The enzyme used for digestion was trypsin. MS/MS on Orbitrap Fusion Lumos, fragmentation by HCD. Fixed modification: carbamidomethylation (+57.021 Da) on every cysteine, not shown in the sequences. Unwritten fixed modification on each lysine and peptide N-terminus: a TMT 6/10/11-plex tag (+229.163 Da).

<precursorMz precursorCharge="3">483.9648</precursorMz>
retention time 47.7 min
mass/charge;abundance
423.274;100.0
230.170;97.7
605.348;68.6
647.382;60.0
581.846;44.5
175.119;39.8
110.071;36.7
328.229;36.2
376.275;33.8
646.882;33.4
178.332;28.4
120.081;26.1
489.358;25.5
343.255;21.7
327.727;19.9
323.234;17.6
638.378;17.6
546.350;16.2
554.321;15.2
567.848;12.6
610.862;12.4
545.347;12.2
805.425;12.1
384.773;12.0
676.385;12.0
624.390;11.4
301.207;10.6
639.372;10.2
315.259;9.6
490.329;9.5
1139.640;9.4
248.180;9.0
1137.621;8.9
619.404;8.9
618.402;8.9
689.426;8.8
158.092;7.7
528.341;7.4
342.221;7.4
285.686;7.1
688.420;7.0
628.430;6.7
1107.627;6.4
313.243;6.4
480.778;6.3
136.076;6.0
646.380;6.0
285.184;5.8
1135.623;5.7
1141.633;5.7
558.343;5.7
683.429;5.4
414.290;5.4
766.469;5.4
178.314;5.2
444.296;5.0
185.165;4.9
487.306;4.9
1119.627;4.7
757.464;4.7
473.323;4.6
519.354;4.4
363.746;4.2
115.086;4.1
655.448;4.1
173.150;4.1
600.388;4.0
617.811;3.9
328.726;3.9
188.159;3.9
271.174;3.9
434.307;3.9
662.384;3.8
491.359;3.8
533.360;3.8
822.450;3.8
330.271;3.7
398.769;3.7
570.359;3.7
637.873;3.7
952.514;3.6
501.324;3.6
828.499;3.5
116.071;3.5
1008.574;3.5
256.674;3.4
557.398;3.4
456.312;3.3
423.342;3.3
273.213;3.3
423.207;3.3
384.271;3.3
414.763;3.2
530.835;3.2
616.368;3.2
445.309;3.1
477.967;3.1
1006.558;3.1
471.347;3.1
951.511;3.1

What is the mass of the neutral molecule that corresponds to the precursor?
Result 1448.873 Da; calc: (m/z − 1.00728) × 3.

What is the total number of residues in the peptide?
8 residues.

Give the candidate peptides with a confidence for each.
LFDAEKIR
Match confidence: 99%
Competing matches: none found

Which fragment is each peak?
imm. F	120.081
y1-17	158.092
y1	175.119
cleaved tag	230.170
y2-17	271.174
a1	315.259
y3^2+	323.234
b1	343.255
y5-17^2+	414.763
y5^2+	423.274
prec-18^3+	477.967
b2	490.329
y7^2+	554.321
AEK internal	558.343
b6^2+	581.846
EKI internal	600.388
b3	605.348
y3-17	628.430
b4	676.385
b5	805.425
y7	1107.627

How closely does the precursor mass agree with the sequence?
The calculated m/z equals 483.9658; accordingly, the error equals -2.2 ppm.